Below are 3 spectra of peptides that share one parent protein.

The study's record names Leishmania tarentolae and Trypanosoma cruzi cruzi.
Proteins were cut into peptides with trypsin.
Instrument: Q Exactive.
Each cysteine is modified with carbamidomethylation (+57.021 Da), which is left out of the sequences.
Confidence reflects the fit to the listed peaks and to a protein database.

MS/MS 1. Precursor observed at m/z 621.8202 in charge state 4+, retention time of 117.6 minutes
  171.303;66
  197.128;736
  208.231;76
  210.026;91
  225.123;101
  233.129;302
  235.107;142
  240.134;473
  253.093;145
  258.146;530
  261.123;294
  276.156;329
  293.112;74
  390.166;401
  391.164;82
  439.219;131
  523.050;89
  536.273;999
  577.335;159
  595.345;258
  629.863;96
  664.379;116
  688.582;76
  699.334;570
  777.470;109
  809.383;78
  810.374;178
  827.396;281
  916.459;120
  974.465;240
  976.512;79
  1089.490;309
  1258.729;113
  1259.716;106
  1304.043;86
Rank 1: [Gln->pyro-Glu]-QIEKLPRPEALHDFQYPYEK
Confidence: almost certain
Lower-ranked matches: none close
Annotation: a2 at 197.128 | b2 at 225.123 | int(YP-CO) at 233.129 | int(HD) at 253.093 | y2-H2O at 258.146 | int(YP) at 261.123 | y2 at 276.156 | int(YE) at 293.112 | int(PYE) at 390.166 | int(DFQ) at 391.164 | y3 at 439.219 | y4 at 536.273 | b5-H2O at 577.335 | b5 at 595.345 | b11++ at 629.863 | int(PRPEAL) at 664.379 | y5 at 699.334 | y6-H2O at 809.383 | y6-NH3 at 810.374 | y6 at 827.396 | y7 at 974.465 | y8 at 1089.490 | b11 at 1258.729

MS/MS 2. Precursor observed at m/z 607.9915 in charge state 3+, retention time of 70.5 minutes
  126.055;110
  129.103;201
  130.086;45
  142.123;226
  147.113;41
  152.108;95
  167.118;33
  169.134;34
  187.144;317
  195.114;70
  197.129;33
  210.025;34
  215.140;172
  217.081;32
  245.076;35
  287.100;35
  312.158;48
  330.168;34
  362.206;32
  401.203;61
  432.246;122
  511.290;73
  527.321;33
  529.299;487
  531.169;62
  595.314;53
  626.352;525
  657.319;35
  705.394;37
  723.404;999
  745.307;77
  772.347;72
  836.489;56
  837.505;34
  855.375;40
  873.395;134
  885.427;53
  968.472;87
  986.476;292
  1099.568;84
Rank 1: LTDENGDKILPPPPSTK
Confidence: almost certain
Lower-ranked matches: none close
Annotation: y1-H2O at 129.103 | y1-NH3 at 130.086 | y1 at 147.113 | int(PP-CO) at 167.118 | a2 at 187.144 | int(PP) at 195.114 | b2-H2O at 197.129 | b2 at 215.140 | int(TD) at 217.081 | int(DE) at 245.076 | int(NGD) at 287.100 | b3-H2O at 312.158 | b3 at 330.168 | y7++ at 362.206 | y4 at 432.246 | y5-H2O at 511.290 | y5 at 529.299 | y6 at 626.352 | y7-H2O at 705.394 | y7 at 723.404 | b7 at 745.307 | y8 at 836.489 | b8 at 873.395 | b9-H2O at 968.472 | b9 at 986.476 | b10 at 1099.568

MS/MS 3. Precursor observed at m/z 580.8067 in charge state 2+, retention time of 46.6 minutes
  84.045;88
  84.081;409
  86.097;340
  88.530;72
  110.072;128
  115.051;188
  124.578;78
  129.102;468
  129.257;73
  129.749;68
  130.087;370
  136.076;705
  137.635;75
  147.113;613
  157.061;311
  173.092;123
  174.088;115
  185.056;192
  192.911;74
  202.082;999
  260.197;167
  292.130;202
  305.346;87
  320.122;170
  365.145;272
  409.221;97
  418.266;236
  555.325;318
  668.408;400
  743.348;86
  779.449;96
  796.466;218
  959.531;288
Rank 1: SNYQLHSALK
Confidence: almost certain
Lower-ranked matches: none close
Annotation: imm(Q-NH3) at 84.045 | imm(K-NH3) at 84.081 | imm(L/I) at 86.097 | imm(H) at 110.072 | y1-H2O at 129.102 | y1-NH3 at 130.087 | imm(Y) at 136.076 | y1 at 147.113 | a2 at 174.088 | b2-NH3 at 185.056 | b2 at 202.082 | y2 at 260.197 | int(YQ) at 292.130 | b3 at 365.145 | int(LHSA) at 409.221 | y4 at 418.266 | y5 at 555.325 | y6 at 668.408 | b6 at 743.348 | y7 at 796.466 | y8 at 959.531

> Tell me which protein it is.
Phosphatidylethanolamine-binding protein (LtaPh_3218800, A0A640KQW7, Leishmania tarentolae).

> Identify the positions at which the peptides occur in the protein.
QIEKLPRPEALHDFQYPYEK (105-124), LTDENGDKILPPPPSTK (233-249), SNYQLHSALK (421-430).

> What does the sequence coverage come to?
47 of the 565 residues, or 8%.